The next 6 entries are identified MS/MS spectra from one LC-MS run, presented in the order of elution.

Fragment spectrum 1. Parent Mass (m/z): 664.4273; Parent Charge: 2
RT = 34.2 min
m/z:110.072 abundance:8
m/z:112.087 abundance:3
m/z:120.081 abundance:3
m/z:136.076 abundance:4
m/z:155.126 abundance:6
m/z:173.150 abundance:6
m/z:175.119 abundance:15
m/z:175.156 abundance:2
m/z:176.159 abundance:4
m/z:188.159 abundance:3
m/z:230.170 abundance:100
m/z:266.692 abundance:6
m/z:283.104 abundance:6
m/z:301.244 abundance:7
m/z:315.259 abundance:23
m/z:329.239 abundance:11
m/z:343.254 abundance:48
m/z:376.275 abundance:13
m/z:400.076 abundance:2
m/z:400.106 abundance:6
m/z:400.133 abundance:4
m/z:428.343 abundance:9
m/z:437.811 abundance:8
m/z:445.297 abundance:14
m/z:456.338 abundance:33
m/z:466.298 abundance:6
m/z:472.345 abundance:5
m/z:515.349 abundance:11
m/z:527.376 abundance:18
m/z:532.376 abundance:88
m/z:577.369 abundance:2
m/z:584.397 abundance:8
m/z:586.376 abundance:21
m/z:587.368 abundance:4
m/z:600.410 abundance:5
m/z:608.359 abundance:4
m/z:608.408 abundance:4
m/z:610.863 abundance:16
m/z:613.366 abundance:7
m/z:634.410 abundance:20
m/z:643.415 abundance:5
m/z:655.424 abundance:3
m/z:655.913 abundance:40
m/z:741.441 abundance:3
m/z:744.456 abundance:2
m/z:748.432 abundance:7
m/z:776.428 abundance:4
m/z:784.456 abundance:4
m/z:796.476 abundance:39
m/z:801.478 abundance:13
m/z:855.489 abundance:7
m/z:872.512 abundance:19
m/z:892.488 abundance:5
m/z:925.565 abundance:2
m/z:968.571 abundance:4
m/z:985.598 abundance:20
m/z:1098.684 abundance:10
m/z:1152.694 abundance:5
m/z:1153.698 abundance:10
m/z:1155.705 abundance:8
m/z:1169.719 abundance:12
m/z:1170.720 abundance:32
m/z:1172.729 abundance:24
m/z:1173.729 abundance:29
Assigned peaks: 175.119 = y1; 532.376 = y2; 744.456 = y4; 801.478 = y5; 872.512 = y6; 985.598 = y7; 343.254 = b1; 456.338 = b2; 527.376 = b3; 584.397 = b4; 796.476 = b6; 577.369 = b7 2+; 515.349 = y2-NH3; 784.456 = y5-NH3; 855.489 = y6-NH3; 968.571 = y7-NH3; 315.259 = a1; 428.343 = a2; 655.424 = prec-H2O 2+; 655.913 = prec-NH3 2+; 112.087 = Imm-R-NH3; 230.170 = intact tag
Leading candidate: [+229.1629]-LIAGPDK[+229.1629]R (prob. 0.99)
Monoisotopic mass: 1326.8389 Da; Cleavages seen: 6 of 7

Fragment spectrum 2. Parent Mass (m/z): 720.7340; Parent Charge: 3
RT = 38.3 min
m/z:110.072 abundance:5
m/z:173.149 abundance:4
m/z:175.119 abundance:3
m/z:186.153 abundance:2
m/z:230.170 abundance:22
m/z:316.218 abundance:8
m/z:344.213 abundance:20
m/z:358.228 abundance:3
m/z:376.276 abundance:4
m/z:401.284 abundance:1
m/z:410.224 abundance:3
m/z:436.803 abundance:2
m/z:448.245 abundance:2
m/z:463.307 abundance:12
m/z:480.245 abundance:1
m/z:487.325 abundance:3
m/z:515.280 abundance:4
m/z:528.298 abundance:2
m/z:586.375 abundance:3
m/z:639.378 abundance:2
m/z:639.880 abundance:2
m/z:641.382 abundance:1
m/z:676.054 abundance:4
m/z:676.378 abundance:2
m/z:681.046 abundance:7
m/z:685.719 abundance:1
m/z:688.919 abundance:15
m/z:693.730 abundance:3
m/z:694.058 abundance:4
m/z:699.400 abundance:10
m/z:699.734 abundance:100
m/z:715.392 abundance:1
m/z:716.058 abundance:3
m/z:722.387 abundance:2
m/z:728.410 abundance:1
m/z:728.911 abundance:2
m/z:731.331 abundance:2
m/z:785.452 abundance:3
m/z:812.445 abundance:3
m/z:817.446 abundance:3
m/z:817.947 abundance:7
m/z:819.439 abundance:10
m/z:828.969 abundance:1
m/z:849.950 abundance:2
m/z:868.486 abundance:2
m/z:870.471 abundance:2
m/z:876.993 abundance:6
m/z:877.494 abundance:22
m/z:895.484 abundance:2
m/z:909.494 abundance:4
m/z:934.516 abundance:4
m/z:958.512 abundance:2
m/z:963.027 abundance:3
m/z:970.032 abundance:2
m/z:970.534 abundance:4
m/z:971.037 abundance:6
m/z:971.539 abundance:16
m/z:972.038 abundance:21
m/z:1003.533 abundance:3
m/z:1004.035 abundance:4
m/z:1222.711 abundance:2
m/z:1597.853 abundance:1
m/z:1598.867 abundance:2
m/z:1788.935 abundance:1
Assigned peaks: 376.276 = y1; 463.307 = y2; 722.387 = y5; 819.439 = y6; 410.224 = y6 2+; 344.213 = b1; 528.298 = b3; 641.382 = b4; 812.445 = b6; 958.512 = y7-NH3; 895.484 = b7-CH4SO; 316.218 = a1; 699.400 = prec-CH4SO 3+; 230.170 = intact tag
Leading candidate: [+229.1629]-NPSLGNM[+15.9949]ILRPGSDSK[+229.1629] (prob. 0.99)
Monoisotopic mass: 2159.1774 Da; Cleavages seen: 8 of 15; Taxon: Rattus norvegicus

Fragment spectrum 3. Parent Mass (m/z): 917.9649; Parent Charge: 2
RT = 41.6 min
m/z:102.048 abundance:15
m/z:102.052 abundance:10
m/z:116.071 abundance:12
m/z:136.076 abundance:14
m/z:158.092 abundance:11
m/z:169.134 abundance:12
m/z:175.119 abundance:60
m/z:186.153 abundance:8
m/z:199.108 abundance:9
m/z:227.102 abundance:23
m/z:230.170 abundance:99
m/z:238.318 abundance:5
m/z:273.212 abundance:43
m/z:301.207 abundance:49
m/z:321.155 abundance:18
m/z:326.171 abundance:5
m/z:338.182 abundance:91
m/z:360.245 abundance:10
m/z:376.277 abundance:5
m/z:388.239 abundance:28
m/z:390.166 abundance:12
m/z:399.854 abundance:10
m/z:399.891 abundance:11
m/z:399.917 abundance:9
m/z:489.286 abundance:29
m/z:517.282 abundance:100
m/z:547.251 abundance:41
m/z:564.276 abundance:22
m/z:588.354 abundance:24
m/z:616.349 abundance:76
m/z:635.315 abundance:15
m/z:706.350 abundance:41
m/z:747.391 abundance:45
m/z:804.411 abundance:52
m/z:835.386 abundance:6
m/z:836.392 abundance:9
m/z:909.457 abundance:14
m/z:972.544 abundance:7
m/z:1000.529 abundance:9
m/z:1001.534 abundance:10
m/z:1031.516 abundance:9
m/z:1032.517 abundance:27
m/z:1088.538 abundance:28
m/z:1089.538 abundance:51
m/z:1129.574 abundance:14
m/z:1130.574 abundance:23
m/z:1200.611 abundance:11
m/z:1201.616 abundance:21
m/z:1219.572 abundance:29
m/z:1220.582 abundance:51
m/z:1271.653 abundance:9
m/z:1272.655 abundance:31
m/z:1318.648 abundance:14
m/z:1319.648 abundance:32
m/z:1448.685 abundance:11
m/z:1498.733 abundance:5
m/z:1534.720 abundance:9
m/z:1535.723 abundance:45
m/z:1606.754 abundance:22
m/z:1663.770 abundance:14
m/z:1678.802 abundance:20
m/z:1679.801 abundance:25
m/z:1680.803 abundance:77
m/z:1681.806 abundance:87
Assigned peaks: 175.119 = y1; 338.182 = y2; 564.276 = y4; 635.315 = y5; 706.350 = y6; 835.386 = y7; 1031.516 = y9; 1088.538 = y10; 1219.572 = y11; 1318.648 = y12; 1534.720 = y14; 301.207 = b1; 388.239 = b2; 517.282 = b3; 616.349 = b4; 747.391 = b5; 804.411 = b6; 1000.529 = b8; 1129.574 = b9; 1200.611 = b10; 1271.653 = b11; 158.092 = y1-NH3; 321.155 = y2-NH3; 547.251 = y4-NH3; 273.212 = a1; 360.245 = a2; 489.286 = a3; 588.354 = a4; 972.544 = a8; 909.457 = prec-NH3 2+; 199.108 = internal PE-CO; 227.102 = internal PE; 326.171 = internal PVE; 390.166 = internal PEY; 136.076 = Imm-Y; 230.170 = intact tag; 1001.534 = b8 M+1
Leading candidate: [+229.1629]-ASEVMGPVEAAPEYR (prob. 0.99)
Monoisotopic mass: 1833.9134 Da; Cleavages seen: 12 of 14; Taxon: Rattus norvegicus

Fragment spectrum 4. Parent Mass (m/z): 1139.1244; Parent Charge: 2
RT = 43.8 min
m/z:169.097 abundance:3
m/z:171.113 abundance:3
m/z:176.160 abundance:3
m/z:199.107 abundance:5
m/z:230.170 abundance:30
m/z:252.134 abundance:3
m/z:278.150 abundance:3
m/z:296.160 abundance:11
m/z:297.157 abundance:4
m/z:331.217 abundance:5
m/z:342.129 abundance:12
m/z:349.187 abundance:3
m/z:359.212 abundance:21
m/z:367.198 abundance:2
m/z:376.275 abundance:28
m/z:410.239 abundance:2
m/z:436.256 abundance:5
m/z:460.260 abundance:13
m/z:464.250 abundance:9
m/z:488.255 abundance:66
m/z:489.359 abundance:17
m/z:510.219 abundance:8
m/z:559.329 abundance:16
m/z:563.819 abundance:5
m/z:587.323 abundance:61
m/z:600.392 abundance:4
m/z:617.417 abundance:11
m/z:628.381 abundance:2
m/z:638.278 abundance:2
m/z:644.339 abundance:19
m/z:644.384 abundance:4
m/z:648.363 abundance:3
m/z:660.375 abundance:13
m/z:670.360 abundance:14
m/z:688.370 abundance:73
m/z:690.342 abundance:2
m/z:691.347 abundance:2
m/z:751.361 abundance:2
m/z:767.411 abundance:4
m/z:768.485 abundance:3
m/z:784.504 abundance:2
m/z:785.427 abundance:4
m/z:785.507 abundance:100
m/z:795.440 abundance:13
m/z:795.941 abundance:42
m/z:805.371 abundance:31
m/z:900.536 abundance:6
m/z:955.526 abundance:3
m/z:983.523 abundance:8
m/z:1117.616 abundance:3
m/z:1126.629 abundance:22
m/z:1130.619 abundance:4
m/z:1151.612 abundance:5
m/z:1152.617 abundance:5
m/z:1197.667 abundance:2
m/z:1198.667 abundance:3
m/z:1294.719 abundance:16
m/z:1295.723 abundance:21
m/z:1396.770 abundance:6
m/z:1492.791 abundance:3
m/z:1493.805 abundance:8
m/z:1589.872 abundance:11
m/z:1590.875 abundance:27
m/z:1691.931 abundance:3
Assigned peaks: 376.275 = y1; 489.359 = y2; 617.417 = y3; 785.507 = y5; 900.536 = y6; 1126.629 = y8; 563.819 = y8 2+; 1197.667 = y9; 1294.719 = y10; 1589.872 = y13; 795.440 = y13 2+; 359.212 = b1; 488.255 = b2; 587.323 = b3; 688.370 = b4; 785.427 = b5; 983.523 = b7; 1151.612 = b9; 600.392 = y3-NH3; 768.485 = y5-NH3; 670.360 = b4-H2O; 767.411 = b5-H2O; 331.217 = a1; 460.260 = a2; 559.329 = a3; 660.375 = a4; 955.526 = a7; 169.097 = internal PA; 171.113 = internal TP-CO; 199.107 = internal TP; 278.150 = internal TPP-H2O; 296.160 = internal TPP; 297.157 = internal PAQ; 342.129 = internal PED; 367.198 = internal PTPA; 410.239 = internal PAQL; 464.250 = internal PPTPA; 510.219 = internal PAPED; 638.278 = internal PEDPAQ; 230.170 = intact tag; 1152.617 = b9 M+1; 1198.667 = y9 M+1; 1295.723 = y10 M+1
Leading candidate: [+229.1629]-EEVTPPTPAPEDPAQLK[+229.1629] (prob. 0.99)
Monoisotopic mass: 2276.2306 Da; Cleavages seen: 13 of 16; Taxon: Rattus norvegicus

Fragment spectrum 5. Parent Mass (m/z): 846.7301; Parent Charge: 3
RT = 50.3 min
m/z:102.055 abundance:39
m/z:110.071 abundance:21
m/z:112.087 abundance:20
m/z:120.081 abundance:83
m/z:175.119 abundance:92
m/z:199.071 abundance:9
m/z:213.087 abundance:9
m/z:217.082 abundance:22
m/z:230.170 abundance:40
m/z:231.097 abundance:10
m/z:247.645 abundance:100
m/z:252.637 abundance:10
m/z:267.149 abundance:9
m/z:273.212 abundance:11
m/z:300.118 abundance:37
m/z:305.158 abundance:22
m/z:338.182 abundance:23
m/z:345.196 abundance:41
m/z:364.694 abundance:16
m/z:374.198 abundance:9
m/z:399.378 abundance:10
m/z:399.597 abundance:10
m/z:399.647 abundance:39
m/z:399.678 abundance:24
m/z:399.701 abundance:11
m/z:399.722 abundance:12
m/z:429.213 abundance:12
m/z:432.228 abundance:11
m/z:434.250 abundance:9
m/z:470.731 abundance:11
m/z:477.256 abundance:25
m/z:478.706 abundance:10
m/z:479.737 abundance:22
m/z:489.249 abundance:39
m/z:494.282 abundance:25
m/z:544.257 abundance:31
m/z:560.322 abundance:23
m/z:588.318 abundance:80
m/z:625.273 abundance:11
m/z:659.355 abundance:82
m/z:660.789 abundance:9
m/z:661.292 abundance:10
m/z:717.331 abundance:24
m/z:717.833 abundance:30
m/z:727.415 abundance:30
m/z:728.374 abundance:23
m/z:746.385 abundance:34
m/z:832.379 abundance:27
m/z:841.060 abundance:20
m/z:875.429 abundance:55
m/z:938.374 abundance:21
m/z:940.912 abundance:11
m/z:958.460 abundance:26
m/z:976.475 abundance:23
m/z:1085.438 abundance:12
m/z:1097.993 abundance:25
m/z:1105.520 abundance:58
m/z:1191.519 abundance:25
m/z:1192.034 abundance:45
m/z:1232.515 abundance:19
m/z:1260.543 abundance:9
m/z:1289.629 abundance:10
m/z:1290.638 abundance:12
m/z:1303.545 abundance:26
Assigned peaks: 175.119 = y1; 494.282 = y3; 247.645 = y3 2+; 305.158 = y4 2+; 625.273 = y9 2+; 660.789 = y10 2+; 717.331 = y11 2+; 832.379 = y13 2+; 345.196 = b1; 432.228 = b2; 489.249 = b3; 588.318 = b4; 659.355 = b5; 746.385 = b6; 875.429 = b7; 976.475 = b8; 1105.520 = b9; 1289.629 = b11; 477.256 = y3-NH3; 938.374 = y7-NH3; 1085.438 = y8-NH3; 1232.515 = y9-NH3; 1303.545 = y10-NH3; 728.374 = b6-H2O; 958.460 = b8-H2O; 560.322 = a4; 841.060 = prec-NH3 3+; 199.071 = internal SE-H2O; 213.087 = internal ET-H2O; 217.082 = internal SE; 231.097 = internal ET; 102.055 = Imm-E; 112.087 = Imm-R-NH3; 120.081 = Imm-F; 230.170 = intact tag; 661.292 = y10 2+ M+1; 717.833 = y11 2+ M+1; 1290.638 = b11 M+1
Leading candidate: [+229.1629]-DSGVASETEIAFFC[+57.0215]GEDYRR (prob. 0.99)
Monoisotopic mass: 2537.1696 Da; Cleavages seen: 14 of 19; Taxon: Rattus norvegicus

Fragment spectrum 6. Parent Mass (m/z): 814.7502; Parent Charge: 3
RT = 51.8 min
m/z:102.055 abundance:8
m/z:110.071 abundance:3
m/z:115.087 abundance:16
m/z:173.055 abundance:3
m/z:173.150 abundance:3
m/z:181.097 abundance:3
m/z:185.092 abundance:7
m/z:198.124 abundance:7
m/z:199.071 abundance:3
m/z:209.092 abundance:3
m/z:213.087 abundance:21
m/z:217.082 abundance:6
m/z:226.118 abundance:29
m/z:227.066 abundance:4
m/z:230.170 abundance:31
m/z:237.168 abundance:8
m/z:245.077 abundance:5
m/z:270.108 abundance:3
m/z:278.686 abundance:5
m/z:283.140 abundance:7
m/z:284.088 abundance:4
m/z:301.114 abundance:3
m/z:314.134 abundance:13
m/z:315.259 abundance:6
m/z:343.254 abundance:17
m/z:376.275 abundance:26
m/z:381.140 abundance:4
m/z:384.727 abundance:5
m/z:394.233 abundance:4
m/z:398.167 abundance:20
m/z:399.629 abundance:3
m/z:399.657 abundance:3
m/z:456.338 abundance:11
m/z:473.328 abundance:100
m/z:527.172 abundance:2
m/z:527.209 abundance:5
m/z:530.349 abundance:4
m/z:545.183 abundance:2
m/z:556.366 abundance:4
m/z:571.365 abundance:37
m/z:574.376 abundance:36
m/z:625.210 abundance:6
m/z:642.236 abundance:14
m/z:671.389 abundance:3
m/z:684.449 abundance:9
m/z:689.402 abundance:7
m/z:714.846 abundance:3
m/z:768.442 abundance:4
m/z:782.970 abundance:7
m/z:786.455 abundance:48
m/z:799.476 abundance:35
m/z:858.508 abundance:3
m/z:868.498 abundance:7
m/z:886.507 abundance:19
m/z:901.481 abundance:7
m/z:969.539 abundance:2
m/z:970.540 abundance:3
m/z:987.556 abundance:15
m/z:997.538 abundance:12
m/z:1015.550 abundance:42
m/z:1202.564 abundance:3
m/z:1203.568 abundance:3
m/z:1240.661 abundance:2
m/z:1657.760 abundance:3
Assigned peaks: 376.275 = y1; 473.328 = y2; 237.168 = y2 2+; 574.376 = y3; 689.402 = y4; 786.455 = y5; 901.481 = y6; 1202.564 = y9; 343.254 = b1; 456.338 = b2; 571.365 = b3; 684.449 = b4; 799.476 = b5; 886.507 = b6; 1015.550 = b7; 1240.661 = b9; 556.366 = y3-H2O; 278.686 = y3-H2O 2+; 671.389 = y4-H2O; 768.442 = y5-H2O; 384.727 = y5-H2O 2+; 868.498 = b6-H2O; 997.538 = b7-H2O; 315.259 = a1; 858.508 = a6; 987.556 = a7; 173.055 = internal GD; 185.092 = internal DP-CO; 198.124 = internal PQ-CO; 199.071 = internal SE-H2O; 213.087 = internal DP; 217.082 = internal SE; 226.118 = internal PQ; 227.066 = internal DE-H2O; 245.077 = internal DE; 283.140 = internal PQG; 301.114 = internal QGD; 314.134 = internal SEP; 398.167 = internal PQGD; 527.209 = internal PQGDE; 642.236 = internal PQGDED; 102.055 = Imm-E; 230.170 = intact tag; 1203.568 = y9 M+1
Leading candidate: [+229.1629]-LLDLDSEPQGDEDPDTPK[+229.1629] (prob. 0.99)
Monoisotopic mass: 2441.2215 Da; Cleavages seen: 14 of 17; Taxon: Rattus norvegicus

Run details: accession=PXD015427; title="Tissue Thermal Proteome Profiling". Species of origin: Rattus norvegicus. Proteins were proteolysed with trypsin. Run on Q Exactive, fragmented with HCD.